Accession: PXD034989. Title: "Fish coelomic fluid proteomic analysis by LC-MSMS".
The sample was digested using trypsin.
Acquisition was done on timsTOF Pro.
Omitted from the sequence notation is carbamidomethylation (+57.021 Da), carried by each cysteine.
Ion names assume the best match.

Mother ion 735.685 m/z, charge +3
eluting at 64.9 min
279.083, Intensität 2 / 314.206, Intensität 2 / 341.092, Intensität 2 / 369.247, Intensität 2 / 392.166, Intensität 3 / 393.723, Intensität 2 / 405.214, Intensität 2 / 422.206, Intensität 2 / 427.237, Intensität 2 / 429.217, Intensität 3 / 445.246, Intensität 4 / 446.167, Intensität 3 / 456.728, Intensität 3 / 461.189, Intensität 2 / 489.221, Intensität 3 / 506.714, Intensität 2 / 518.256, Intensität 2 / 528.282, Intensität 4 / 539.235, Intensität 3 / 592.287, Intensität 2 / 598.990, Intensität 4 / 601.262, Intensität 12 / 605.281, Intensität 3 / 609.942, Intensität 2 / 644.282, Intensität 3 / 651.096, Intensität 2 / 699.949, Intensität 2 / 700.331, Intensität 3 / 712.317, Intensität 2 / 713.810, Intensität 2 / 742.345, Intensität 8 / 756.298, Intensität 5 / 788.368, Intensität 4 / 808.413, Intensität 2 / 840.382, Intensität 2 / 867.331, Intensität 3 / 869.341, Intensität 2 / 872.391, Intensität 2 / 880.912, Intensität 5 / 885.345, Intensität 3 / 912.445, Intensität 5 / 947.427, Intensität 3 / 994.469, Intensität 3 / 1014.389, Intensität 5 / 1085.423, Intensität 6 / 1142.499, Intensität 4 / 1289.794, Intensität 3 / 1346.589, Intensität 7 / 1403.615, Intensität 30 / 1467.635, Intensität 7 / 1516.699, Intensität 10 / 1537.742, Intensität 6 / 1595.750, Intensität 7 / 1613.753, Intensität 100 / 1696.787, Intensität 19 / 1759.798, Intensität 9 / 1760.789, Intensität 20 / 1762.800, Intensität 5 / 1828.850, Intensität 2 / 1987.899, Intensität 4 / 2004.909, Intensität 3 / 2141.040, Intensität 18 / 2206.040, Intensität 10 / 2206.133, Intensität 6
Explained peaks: 279.083 -> int MM[Oxidation]; 314.206 -> b3; 392.166 -> int IMM[Oxidation]; 427.237 -> b4-H2O; 445.246 -> b4; 456.728 -> y8++; 489.221 -> int IMM[Oxidation]P; 518.256 -> y4; 528.282 -> b5-CH4SO; 592.287 -> b5; 605.281 -> y5; 742.345 -> y6; 872.391 -> y16-NH3++; 912.445 -> y8; 1142.499 -> y10; 1346.589 -> y12; 1403.615 -> y13; 1516.699 -> y14; 1595.750 -> y15-H2O; 1613.753 -> y15; 1696.787 -> y16-CH4SO; 1760.789 -> y16; 1987.899 -> y18-NH3; 2004.909 -> y18
Peptide: SIIMM[Oxidation]PIGGFDDGLHSQNEK (99%)
Modified residues: oxidation on M5 | Formula: C94H149N25O32S2 | Share of listed intensity explained: 60% | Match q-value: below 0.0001 | Observed mass: 2204.033 Da